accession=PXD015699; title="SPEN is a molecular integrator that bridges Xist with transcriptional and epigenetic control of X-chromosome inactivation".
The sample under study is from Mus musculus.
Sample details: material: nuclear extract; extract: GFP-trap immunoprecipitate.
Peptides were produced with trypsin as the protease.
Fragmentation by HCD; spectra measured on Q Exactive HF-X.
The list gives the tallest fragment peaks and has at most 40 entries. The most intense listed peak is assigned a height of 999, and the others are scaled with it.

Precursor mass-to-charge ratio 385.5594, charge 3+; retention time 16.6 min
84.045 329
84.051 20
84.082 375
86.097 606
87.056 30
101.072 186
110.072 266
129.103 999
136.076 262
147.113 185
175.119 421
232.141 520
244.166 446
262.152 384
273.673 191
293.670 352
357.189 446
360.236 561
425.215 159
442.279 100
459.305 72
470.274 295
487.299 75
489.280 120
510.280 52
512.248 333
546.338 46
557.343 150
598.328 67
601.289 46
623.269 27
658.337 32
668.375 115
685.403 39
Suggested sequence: REAIQANKPK
ID confidence: 0.99
Molecular formula: C49H87N17O15
Calculated monoisotopic mass: 1153.6568 Da
Matched intensity: 53%
Cleavages seen: 5 of 9
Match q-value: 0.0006
Peak assignments:
84.045 329 Imm-E-H2O
84.051 20 ?
84.082 375 Imm-K-NH3
86.097 606 Imm-L/I
87.056 30 Imm-N
101.072 186 Imm-Q
110.072 266 ?
129.103 999 y1-H2O
136.076 262 ?
147.113 185 y1
175.119 421 ?
232.141 520 ?
244.166 446 y2
262.152 384 ?
273.673 191 ?
293.670 352 ?
357.189 446 b3
360.236 561 ?
425.215 159 ?
442.279 100 a4
459.305 72 ?
470.274 295 b4
487.299 75 ?
489.280 120 ?
510.280 52 ?
512.248 333 ?
546.338 46 ?
557.343 150 y5
598.328 67 b5
601.289 46 ?
623.269 27 ?
658.337 32 ?
668.375 115 y6-NH3
685.403 39 y6